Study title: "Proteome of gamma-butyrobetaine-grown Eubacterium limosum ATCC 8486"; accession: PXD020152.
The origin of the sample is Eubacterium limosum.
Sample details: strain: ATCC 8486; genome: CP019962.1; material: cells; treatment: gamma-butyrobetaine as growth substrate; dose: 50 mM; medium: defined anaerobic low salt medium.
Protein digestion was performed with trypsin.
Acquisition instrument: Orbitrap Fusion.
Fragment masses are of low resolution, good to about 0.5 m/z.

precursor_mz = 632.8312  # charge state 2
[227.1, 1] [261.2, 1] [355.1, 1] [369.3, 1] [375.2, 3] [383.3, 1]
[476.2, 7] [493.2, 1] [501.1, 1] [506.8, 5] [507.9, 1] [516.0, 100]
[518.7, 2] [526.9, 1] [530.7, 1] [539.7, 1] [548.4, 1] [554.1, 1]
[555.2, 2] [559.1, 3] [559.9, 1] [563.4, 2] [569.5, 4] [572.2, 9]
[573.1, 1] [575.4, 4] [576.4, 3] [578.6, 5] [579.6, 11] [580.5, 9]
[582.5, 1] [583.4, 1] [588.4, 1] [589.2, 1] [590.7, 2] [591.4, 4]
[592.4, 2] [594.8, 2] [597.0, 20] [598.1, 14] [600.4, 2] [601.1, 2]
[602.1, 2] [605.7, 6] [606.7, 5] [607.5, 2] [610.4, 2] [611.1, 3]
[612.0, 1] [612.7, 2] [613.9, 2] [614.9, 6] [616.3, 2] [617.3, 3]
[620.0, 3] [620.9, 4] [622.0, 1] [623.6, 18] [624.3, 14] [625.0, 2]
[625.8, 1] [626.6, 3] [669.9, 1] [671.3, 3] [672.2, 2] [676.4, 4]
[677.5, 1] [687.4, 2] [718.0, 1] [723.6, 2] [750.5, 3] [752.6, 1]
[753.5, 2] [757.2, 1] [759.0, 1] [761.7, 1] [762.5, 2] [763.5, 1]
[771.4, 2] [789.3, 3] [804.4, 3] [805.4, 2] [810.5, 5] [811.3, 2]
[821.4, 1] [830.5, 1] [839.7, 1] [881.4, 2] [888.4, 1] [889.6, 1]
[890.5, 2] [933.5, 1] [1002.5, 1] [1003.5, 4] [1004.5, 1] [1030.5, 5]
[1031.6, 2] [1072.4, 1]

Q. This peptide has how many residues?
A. The peptide has 11 residues.

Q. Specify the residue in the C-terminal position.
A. Arginine, written R.

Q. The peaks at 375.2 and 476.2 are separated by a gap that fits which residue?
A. Between the peaks lies a gap of 101.0, matching threonine (T), for which the residue mass is 101.0.

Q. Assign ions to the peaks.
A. 516.0: y9++ | 623.6: prec-H2O++ | 572.2: b5-NH3 | 476.2: y4 | 1030.5: y9 | 676.4: y6 | 575.4: y5 | 375.2: y3 | 804.4: y7 | 789.3: b7 | 1031.6: y9 isotope | 805.4: y7 isotope | 677.5: y6 isotope | 573.1: b5-NH3 isotope

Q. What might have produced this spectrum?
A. FSPEQTVTTVR
Confidence: very strong, 99%

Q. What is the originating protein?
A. DNA ligase (ligA, A0ABT5UTA0), residues 312 to 322.

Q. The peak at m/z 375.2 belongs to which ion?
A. The signal at m/z 375.2 is annotated y3: the last 3 residues (TVR), charge 1+.

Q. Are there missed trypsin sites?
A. Zero.

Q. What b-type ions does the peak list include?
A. b7.